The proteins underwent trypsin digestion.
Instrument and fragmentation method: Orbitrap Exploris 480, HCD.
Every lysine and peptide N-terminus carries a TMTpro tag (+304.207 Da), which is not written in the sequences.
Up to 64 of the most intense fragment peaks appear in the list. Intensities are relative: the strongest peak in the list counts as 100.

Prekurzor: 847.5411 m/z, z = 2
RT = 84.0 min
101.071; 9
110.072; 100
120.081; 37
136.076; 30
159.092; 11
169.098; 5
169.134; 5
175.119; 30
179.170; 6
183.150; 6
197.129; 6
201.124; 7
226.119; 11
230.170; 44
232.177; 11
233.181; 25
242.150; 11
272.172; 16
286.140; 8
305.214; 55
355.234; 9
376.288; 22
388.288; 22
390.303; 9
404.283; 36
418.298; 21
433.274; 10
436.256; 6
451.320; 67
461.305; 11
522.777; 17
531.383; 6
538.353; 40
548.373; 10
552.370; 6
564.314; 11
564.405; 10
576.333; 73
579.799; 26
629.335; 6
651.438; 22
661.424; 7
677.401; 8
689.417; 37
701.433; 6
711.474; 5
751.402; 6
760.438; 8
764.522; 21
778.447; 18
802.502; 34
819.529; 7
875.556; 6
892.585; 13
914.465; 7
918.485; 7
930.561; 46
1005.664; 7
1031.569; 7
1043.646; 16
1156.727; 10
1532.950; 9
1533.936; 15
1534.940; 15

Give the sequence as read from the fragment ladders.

Precursor (2+) at m/z 847.5411: neutral mass 1693.068 Da.

y series, C-terminal end first, starting from the mass of water plus a proton (19.018):
y1 451.320: +432.302 = K(+304.21)
y2 538.353: +87.033 = S
y3 651.438: +113.085 = L/I
y4 764.522: +113.084 = L/I
y5 892.585: +128.063 = Q
y6 1005.664: +113.079 = L/I
Going from the last y ion to the whole peptide (MH+): 688.41 = an open gap

b-ion series, N-terminus onward, starting at 1.007 (a proton):
b1 404.283: +403.276 = V with the terminal +304.21
b2 461.305: +57.022 = G
b3 576.333: +115.028 = D
b4 689.417: +113.084 = L/I
b5 802.502: +113.085 = L/I
b6 930.561: +128.059 = Q
b7 1043.646: +113.085 = L/I
b8 1156.727: +113.081 = L/I
Last b ion to whole peptide (MH+, less water): 519.34 = perhaps K(+304.21) + S (order unknown)

With a calculated mass of 1693.064 Da, VGDIIQIISK is the matched peptide. Caveat: nothing in these steps tells L from I.

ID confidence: firm
Fragment matches:
101.071  Imm-Q
286.140  internal GDI
305.214  whole tag
355.234  internal IIQ
376.288  a1
404.283  b1
451.320  y1
461.305  b2
538.353  y2
576.333  b3
651.438  y3
661.424  a4
689.417  b4
764.522  y4
802.502  b5
875.556  y5-NH3
892.585  y5
930.561  b6
1005.664  y6
1043.646  b7
1156.727  b8